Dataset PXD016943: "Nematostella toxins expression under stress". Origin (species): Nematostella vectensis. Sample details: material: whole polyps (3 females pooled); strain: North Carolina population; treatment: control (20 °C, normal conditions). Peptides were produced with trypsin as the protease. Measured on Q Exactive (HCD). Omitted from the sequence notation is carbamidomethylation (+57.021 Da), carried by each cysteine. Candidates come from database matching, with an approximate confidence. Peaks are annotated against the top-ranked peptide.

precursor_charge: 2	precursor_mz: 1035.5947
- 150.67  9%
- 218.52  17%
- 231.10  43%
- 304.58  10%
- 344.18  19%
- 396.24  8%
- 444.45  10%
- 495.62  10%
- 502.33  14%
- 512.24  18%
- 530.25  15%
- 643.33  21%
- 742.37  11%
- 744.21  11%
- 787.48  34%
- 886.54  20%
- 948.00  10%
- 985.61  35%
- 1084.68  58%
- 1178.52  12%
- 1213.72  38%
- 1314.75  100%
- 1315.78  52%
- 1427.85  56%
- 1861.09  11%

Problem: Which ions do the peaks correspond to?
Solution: y4 = 502.33, y7 +DAV = 787.48, y8 +V = 886.54, y9 +V = 985.61, y10 +V = 1084.68, y11 +E = 1213.72, y12 +T = 1314.75, y13 +L = 1427.85, b2 +TE = 231.10, b3 +L = 344.18, b5 +AD = 530.25, b6 +L = 643.33, b5-H2O = 512.24

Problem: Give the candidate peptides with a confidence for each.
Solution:
#1 TELADLLTEVVVDAVLTIR: 99%

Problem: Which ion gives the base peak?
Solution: The ion observed at m/z 1314.75 is y12. It represents the last 12 residues (TEVVVDAVLTIR), charge 1+.

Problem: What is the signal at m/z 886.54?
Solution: The identity of the m/z 886.54 peak is y8: the last 8 residues (VDAVLTIR), charge 1+.

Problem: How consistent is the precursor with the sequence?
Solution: With a calculated m/z of 1035.5883, the error comes to +6.2 ppm.

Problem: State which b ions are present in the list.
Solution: b2, b3, b5 and b6.